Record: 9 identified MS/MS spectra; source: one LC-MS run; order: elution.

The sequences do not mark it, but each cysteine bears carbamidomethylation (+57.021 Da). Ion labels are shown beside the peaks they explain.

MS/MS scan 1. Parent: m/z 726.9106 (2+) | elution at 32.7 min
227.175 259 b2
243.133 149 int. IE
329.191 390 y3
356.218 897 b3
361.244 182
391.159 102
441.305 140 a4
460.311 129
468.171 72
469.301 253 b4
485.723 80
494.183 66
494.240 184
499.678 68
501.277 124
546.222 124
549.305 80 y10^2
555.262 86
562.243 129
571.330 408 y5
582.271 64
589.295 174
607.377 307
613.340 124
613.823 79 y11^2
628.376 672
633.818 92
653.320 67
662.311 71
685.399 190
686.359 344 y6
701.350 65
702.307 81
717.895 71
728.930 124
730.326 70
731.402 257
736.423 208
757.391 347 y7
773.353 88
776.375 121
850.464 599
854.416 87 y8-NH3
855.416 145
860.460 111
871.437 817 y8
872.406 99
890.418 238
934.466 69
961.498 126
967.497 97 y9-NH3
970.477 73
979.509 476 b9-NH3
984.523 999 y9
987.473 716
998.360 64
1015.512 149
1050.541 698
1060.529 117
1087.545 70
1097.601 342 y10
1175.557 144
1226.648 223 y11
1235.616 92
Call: LIEILNADNKPGR, 0.99
Explained intensity: 45%
Residues whose order the peaks leave open: N9-K10, P11-R13

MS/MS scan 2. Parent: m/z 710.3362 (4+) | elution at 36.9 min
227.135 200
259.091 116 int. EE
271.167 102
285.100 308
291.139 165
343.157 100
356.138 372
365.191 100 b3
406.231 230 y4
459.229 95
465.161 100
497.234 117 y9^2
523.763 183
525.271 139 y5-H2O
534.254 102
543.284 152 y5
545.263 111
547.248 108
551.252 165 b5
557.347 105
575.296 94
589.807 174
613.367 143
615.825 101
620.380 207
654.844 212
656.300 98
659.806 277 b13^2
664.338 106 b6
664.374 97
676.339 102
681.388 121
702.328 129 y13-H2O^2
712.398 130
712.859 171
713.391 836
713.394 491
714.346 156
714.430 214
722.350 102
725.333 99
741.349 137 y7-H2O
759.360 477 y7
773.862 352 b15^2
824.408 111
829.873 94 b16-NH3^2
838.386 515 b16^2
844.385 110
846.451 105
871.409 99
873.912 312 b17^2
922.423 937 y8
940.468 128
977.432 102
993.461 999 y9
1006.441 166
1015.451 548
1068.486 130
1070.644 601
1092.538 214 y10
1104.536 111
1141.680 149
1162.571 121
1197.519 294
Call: NLHDALSGHTSANVEEAVAYSEHSATK, 0.99
Explained intensity: 40%
Residues whose order the peaks leave open: N1-H3, D4-A5, S7-N13, V14-E15, S21-E22, S24-K27

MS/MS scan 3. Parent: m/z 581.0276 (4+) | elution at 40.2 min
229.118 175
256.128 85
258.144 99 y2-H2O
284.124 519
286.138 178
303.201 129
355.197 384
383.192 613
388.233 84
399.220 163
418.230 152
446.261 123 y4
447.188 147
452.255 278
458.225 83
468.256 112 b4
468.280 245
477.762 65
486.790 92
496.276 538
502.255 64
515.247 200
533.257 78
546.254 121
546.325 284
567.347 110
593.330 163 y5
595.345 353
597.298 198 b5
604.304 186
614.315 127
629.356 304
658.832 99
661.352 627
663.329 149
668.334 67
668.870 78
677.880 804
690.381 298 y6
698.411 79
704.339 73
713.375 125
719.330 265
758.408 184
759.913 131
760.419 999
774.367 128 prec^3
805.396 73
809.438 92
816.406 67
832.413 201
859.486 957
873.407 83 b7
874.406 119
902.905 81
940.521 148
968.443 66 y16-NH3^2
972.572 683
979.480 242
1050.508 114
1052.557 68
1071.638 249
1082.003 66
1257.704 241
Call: DRPVEFEKEEEQDPFGLEK, 0.90
Explained intensity: 9%
Residues whose order the peaks leave open: D1-V4, F6-E7, K8-D13, G16-K19

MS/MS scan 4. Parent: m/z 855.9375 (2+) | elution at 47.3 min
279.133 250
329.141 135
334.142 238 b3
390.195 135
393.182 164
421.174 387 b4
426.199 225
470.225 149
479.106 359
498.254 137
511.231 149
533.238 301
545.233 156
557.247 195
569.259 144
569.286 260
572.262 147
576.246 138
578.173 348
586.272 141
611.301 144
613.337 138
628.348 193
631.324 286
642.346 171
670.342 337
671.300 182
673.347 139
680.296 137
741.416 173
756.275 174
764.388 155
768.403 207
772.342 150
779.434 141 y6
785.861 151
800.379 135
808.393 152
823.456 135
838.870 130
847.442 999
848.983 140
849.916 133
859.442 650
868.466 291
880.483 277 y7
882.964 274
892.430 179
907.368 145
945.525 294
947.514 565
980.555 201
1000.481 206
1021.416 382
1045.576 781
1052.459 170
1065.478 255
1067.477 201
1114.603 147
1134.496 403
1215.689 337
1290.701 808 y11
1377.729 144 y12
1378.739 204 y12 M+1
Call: M[+15.9949]SVSPDVVTYNTILR, 0.90
Explained intensity: 14%
Residues whose order the peaks leave open: M1-V3, P5-V8, Y10-R15

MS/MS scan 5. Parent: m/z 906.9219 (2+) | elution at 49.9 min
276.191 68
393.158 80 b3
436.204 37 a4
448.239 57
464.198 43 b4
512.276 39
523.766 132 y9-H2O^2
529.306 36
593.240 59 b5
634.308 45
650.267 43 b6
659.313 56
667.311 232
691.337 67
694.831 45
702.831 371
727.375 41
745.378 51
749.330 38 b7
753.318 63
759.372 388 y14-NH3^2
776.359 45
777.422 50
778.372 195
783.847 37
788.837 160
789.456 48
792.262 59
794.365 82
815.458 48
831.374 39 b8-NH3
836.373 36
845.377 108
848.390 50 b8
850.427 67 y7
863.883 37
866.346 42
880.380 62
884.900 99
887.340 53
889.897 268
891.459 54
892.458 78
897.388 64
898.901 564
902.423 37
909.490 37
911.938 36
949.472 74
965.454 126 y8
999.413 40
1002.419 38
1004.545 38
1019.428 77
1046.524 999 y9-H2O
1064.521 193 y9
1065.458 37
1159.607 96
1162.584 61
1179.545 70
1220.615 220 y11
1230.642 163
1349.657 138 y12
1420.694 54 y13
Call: FMNAEGVVDEQGLEFK, 0.90
Explained intensity: 39%
Residues whose order the peaks leave open: F1-N3, E10-K16

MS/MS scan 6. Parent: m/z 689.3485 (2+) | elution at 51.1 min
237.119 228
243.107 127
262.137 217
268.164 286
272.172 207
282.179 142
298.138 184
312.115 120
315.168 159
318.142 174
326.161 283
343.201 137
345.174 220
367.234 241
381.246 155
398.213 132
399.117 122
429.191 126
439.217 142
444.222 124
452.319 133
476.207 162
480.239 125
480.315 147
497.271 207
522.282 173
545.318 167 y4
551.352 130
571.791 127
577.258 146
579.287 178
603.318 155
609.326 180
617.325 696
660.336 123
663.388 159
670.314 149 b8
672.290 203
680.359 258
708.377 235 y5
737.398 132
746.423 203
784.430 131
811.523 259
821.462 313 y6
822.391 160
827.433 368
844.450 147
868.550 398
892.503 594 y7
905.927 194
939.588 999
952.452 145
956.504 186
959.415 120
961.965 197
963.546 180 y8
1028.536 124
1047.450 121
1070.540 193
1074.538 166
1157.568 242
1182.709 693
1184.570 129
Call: GGDANAAIYWLAR, 0.90
Explained intensity: 12%
Residues whose order the peaks leave open: G1-N5, W10-R13

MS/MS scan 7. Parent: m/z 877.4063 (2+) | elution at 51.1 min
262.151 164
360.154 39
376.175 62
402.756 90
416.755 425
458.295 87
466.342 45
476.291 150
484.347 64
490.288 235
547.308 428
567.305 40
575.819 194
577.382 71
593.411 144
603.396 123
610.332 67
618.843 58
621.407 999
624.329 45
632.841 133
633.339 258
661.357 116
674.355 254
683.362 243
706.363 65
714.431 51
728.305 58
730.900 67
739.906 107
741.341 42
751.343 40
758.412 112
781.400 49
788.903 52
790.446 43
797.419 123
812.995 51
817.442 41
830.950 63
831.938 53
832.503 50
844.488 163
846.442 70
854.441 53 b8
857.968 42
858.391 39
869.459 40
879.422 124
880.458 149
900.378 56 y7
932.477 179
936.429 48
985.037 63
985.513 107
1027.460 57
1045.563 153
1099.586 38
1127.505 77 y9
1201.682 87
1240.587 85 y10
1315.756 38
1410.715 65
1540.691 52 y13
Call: NVNDALNLFTEM[+15.9949]DNK, 0.90
Explained intensity: 4%
Residues whose order the peaks leave open: N1-V2, N3-A5, N7-L8, F9-K15

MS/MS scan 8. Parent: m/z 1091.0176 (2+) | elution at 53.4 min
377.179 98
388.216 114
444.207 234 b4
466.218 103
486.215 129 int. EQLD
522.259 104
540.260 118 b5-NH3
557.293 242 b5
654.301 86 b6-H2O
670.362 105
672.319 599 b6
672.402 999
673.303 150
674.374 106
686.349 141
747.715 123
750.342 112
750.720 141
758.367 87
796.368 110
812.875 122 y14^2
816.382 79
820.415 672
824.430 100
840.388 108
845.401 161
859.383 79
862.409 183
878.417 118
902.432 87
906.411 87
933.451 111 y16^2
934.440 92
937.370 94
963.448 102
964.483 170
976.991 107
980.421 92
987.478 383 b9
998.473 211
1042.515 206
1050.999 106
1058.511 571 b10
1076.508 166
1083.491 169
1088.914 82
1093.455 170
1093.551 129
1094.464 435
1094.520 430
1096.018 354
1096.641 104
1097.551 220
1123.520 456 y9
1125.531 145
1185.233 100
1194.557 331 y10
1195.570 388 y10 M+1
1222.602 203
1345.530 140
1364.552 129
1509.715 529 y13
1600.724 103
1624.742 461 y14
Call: SVEQLDPAFAPTEYELESR, 0.90
Explained intensity: 36%
Residues whose order the peaks leave open: S1-E3, P7-F9, P11-R19

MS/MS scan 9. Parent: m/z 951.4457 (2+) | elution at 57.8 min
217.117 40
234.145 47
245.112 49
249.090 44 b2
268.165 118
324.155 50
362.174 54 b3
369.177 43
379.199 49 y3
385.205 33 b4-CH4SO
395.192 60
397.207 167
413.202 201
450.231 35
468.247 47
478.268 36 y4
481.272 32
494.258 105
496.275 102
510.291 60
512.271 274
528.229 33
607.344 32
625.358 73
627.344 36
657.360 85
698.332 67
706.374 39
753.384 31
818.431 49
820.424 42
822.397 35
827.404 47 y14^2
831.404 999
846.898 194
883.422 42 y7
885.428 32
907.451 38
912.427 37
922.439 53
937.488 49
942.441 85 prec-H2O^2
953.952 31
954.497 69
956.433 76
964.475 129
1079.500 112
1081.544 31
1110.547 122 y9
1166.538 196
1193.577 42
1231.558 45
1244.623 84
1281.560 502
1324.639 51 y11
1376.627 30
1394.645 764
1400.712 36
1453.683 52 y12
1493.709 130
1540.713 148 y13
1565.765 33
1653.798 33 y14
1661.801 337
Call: M[+15.9949]TLSEDVNLEEFVMTK, 0.90
Explained intensity: 12%
Residues whose order the peaks leave open: M1-T2, D6-V7, N8-L9, E10-F12, M14-K16

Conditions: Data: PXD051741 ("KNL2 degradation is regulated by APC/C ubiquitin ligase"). The sample is from Arabidopsis thaliana. Sample details: extract: IgG bead affinity purification, in-gel tryptic digest. Protein cleavage by trypsin. These spectra were measured on maXis.